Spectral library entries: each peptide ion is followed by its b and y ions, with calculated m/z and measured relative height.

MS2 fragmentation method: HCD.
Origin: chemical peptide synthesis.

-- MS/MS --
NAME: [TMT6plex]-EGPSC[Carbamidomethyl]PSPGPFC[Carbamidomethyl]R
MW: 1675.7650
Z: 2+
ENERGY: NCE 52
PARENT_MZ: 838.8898
944.435	2 [b7]
917.430	6 [y8]
857.402	1 [b6]
820.377	2 [y7]
760.350	20 [b5]
733.345	22 [y6]
636.292	6 [y5]
631.276	1 [y11(2+)]
600.319	33 [b4]
579.271	9 [y4]
513.287	11 [b3]
482.218	3 [y3]
416.234	96 [b2]
359.213	100 [b1]
335.150	15 [y2]
175.119	53 [y1]

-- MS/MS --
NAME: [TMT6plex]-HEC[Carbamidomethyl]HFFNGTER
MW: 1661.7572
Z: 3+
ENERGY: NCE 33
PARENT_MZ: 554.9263
1296.543	1 [y10]
1167.500	1 [y9]
1007.469	4 [y8]
870.410	65 [y7]
793.361	23 [b4]
744.830	3 [b10(2+)]
723.342	100 [y6]
656.302	59 [b3]
648.775	3 [y10(2+)]
629.785	4 [b8(2+)]
601.274	7 [b7(2+)]
584.254	8 [y9(2+)]
576.274	50 [y5]
544.253	8 [b6(2+)]
504.238	12 [y8(2+)]
496.272	35 [b2]
470.718	30 [b5(2+)]
462.231	20 [y4]
405.209	3 [y3]
397.184	82 [b4(2+)]
367.229	18 [b1]
328.655	11 [b3(2+)]
304.162	3 [y2]
248.639	3 [b2(2+)]
175.119	20 [y1]

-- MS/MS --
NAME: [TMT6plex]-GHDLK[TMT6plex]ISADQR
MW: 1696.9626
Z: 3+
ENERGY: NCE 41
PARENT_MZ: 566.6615
762.433	7 [b10(2+)]
706.396	3 [y10(2+)]
698.403	28 [b9(2+)]
689.358	6 [y6]
652.362	6 [b4]
640.890	3 [b8(2+)]
637.867	2 [y9(2+)]
605.371	5 [b7(2+)]
580.353	12 [y8(2+)]
576.274	5 [y5]
561.855	4 [b6(2+)]
539.278	32 [b3]
523.811	1 [y7(2+)]
505.313	16 [b5(2+)]
489.242	1 [y4]
424.251	6 [b2]
326.684	2 [b4(2+)]
303.178	100 [y2]
287.192	7 [b1]
270.142	4 [b3(2+)]
212.629	2 [b2(2+)]
175.119	33 [y1]

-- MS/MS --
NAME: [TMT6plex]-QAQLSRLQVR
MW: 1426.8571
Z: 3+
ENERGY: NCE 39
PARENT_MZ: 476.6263
757.441	5 [b5]
670.409	9 [b4]
627.380	23 [b9(2+)]
577.846	63 [b8(2+)]
557.324	59 [b3]
535.825	23 [y9(2+)]
515.330	44 [y4]
513.817	11 [b7(2+)]
500.307	7 [y8(2+)]
457.274	31 [b6(2+)]
436.277	3 [y7(2+)]
429.266	52 [b2]
402.246	16 [y3]
379.735	4 [y6(2+)]
358.229	36 [b1]
274.187	14 [y2]
175.119	100 [y1]

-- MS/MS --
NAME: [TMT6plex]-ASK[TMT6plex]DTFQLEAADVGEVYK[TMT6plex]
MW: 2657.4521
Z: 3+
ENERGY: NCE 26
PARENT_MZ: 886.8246
1180.641	12 [y9]
1109.604	12 [y8]
1060.567	19 [b16(2+)]
1038.567	19 [y7]
1011.033	25 [b15(2+)]
946.512	19 [b14(2+)]
923.540	19 [y6]
918.001	75 [b13(2+)]
868.467	100 [b12(2+)]
824.472	69 [y5]
810.953	44 [b11(2+)]
775.435	50 [b10(2+)]
767.450	12 [y4]
739.916	50 [b9(2+)]
675.395	25 [b8(2+)]
638.407	19 [y3]
618.853	25 [b7(2+)]
554.824	6 [b6(2+)]
539.339	38 [y2]
430.766	25 [b4(2+)]
376.276	12 [y1]

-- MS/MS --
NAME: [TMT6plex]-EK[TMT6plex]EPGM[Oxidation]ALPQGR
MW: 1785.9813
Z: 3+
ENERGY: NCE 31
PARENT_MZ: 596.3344
1330.744	1 [b8]
1071.525	1 [y10]
942.483	24 [y9]
806.942	8 [b11(2+)]
788.408	2 [y7]
778.431	7 [b10(2+)]
716.471	2 [b2]
714.895	9 [y11(2+)]
665.876	49 [b8(2+)]
641.373	15 [y6]
609.334	25 [b7(2+)]
573.815	17 [b6(2+)]
570.336	9 [y5]
500.297	12 [b5(2+)]
471.787	3 [b4(2+)]
471.745	5 [y9(2+)]
457.252	27 [y4]
423.260	100 [b3(2+)]
359.213	6 [b1]
358.739	9 [b2(2+)]
232.140	3 [y2]
229.130	1 [y4(2+)]
175.119	14 [y1]

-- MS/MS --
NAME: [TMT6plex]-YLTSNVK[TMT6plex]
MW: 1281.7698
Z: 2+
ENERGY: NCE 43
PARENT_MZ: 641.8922
907.509	3 [b6]
890.551	6 [y6]
808.440	15 [b5]
777.467	11 [y5]
694.397	10 [b4]
676.419	15 [y4]
607.365	15 [b3]
589.387	11 [y3]
506.318	32 [b2]
475.344	19 [y2]
393.234	100 [b1]
376.276	58 [y1]

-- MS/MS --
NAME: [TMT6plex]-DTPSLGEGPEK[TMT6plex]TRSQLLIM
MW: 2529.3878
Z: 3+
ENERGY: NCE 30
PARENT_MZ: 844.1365
1093.606	25 [y18(2+)]
1043.082	50 [y17(2+)]
929.478	50 [b7]
801.466	100 [y12(2+)]
659.908	25 [y9(2+)]
446.245	50 [b2]
345.197	75 [b1]

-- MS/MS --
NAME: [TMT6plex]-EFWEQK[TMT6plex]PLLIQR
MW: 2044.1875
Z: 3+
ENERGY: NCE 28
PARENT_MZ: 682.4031
949.462	3 [b5]
936.045	31 [b11(2+)]
872.016	29 [b10(2+)]
843.998	20 [y11(2+)]
821.403	16 [b4]
815.474	34 [b9(2+)]
770.464	12 [y10(2+)]
758.932	24 [b8(2+)]
739.482	37 [y6]
692.361	6 [b3]
653.863	100 [b6(2+)]
642.430	2 [y5]
612.903	54 [y8(2+)]
548.874	9 [y7(2+)]
529.346	3 [y4]
506.281	9 [b2]
416.262	4 [y3]
359.213	22 [b1]
303.178	5 [y2]
175.119	42 [y1]

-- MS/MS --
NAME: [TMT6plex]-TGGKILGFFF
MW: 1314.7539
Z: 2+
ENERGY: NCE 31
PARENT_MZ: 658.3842
1150.682	5 [b9]
1003.614	86 [b8]
856.545	70 [b7]
799.524	81 [b6]
686.440	85 [b5]
575.845	8 [b9(2+)]
573.356	82 [b4]
502.311	21 [b8(2+)]
428.776	6 [b7(2+)]
400.266	6 [b6(2+)]
343.724	7 [b5(2+)]
313.155	100 [y2]
166.086	22 [y1]

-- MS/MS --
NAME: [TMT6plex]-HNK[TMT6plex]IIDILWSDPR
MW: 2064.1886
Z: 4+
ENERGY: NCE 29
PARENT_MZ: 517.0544
1001.505	2 [y8]
886.478	1 [y7]
773.394	6 [y6]
703.450	26 [b8(2+)]
660.310	32 [y5]
646.908	50 [b7(2+)]
590.366	100 [b6(2+)]
532.853	6 [b5(2+)]
531.329	2 [b9(3+)]
476.311	9 [b4(2+)]
474.231	12 [y4]
431.608	3 [b7(3+)]
419.769	11 [b3(2+)]
393.913	44 [b6(3+)]
387.199	2 [y3]
367.229	2 [b1]
355.571	2 [b5(3+)]
330.659	2 [y5(2+)]
317.876	8 [b4(3+)]
280.181	7 [b3(3+)]
272.172	63 [y2]
241.140	1 [b2(2+)]
175.119	6 [y1]